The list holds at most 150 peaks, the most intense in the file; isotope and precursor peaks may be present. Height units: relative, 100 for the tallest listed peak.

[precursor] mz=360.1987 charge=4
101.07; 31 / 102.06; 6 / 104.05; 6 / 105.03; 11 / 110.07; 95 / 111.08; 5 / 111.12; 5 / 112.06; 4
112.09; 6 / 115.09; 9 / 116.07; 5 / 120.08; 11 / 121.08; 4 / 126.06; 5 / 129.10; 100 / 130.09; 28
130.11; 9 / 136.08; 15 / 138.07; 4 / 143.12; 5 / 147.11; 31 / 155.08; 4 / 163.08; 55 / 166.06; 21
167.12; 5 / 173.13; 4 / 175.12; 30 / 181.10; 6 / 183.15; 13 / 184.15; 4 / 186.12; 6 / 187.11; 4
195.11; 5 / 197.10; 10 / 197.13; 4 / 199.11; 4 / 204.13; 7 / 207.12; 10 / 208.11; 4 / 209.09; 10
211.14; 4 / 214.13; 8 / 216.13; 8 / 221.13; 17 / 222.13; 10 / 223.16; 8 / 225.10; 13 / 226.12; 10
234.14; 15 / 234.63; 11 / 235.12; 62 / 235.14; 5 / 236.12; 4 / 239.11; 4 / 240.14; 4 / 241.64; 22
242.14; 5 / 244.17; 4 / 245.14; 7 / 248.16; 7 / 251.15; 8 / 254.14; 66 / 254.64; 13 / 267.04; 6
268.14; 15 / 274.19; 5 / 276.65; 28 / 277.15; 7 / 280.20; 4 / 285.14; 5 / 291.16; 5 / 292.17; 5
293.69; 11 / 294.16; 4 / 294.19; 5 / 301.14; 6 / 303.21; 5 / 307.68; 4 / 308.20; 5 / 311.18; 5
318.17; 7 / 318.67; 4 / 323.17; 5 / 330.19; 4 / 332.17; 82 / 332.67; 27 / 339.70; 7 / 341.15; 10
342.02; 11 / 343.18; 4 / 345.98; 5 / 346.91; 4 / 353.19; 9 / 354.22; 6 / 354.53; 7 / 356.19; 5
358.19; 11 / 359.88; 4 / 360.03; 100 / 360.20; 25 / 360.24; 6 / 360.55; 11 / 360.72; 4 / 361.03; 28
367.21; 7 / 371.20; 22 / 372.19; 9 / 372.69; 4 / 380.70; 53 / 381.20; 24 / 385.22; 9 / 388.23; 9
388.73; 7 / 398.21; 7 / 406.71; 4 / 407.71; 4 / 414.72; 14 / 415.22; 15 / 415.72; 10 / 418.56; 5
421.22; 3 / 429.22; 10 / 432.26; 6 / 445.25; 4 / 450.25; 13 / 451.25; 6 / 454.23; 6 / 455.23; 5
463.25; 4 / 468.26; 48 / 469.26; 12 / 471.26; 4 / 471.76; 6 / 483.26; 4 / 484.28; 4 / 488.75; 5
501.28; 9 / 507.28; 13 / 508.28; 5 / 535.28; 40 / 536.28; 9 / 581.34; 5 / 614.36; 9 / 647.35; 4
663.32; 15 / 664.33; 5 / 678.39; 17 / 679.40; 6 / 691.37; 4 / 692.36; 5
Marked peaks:
mz,ion
147.11,y(1) +K
234.14,y(2) +S
371.20,y(3) +H
468.26,y(4) +P
234.63,y(4)++
581.34,y(5) +L
678.39,y(6) +P
339.70,y(6)++
388.23,y(7)++ +P
214.13,b(2) +GR
535.28,b(5) +PSH
268.14,b(5)++
332.17,b(6)++ +Q
380.70,b(7)++ +P
429.22,b(8)++ +P
129.10,y(1)-H2O
130.09,y(1)-NH3
216.13,y(2)-H2O
353.19,y(3)-H2O
450.25,y(4)-H2O
226.12,y(4)-NH3++
197.10,b(2)-NH3
294.16,b(3)-NH3
372.19,b(7)-NH3++
507.28,a(5)
360.20,parent++++
308.20,internal-PPL
323.17,internal-QPP
101.07,immonium Q
110.07,immonium H
112.09,immonium R-NH3
111.08,immonium H isotope
130.11,y(1)-H2O isotope
332.67,b(6)++ isotope
372.69,b(7)-NH3++ isotope
381.20,b(7)++ isotope
388.73,y(7)++ isotope
451.25,y(4)-H2O isotope
469.26,y(4) isotope
508.28,a(5) isotope
536.28,b(5) isotope
679.40,y(6) isotope
First choice: GRPSHQPPLPHSK - 99%
Modified residues: none
Calculated mass: 1436.7637 Da
Precursor mass error: +1.4 ppm
Protein match: Ankyrin repeat and SAM domain-containing protein 6 (ANKS6, Q68DC2)
Residues: 426-438
Measured neutral mass: 1436.766 Da

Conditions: Organisms in this study: Homo sapiens and Mus musculus. Proteins were cut into peptides with trypsin. The instrument was Q Exactive.